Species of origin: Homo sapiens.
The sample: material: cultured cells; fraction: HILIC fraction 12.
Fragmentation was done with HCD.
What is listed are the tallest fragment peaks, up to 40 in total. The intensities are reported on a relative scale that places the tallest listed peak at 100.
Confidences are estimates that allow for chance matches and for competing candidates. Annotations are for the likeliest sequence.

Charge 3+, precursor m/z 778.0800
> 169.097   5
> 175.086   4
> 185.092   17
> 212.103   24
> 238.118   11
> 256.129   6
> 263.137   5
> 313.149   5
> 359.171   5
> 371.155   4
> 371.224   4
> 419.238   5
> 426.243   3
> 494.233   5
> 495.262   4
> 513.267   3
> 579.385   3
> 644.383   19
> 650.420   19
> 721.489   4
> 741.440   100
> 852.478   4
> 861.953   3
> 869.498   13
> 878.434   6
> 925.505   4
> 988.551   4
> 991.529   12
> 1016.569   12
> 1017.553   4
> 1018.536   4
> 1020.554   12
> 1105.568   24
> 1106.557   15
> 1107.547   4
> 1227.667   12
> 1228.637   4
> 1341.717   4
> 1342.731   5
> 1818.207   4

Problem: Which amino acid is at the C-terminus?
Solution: F, phenylalanine.

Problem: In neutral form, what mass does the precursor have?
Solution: The value is 2331.218 Da, the product of (m/z − 1.00728) and 3.

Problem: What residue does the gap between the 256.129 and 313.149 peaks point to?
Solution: The gap amounts to 57.020; the matching residue is glycine (G) at residue mass 57.021.

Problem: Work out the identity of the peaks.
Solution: 263.137 (y(2) +PF), 419.238 (y(3) +R), 644.383 (y(5) +PK), 741.440 (y(6) +P), 371.224 (y(6)++), 869.498 (y(7) +Q), 1016.569 (y(8) +F), 1227.667 (y(10) +PN), 1341.717 (y(11) +N), 185.092 (b(2) +SP), 256.129 (b(3) +A), 313.149 (b(4) +G), 513.267 (b(6) +SI), 878.434 (b(9) +VHE), 991.529 (b(10) +L), 1105.568 (b(11) +N), 852.478 (y(7)-NH3), 238.118 (b(3)-H2O), 495.262 (b(6)-H2O), 169.097 (internal PA), 212.103 (internal NP), 359.171 (internal PNF), 494.233 (internal HELN), 1342.731 (y(11) isotope)

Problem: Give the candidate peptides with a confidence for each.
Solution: SPAGSIVHELNPNFQPPKRPF
Posterior probability: 99%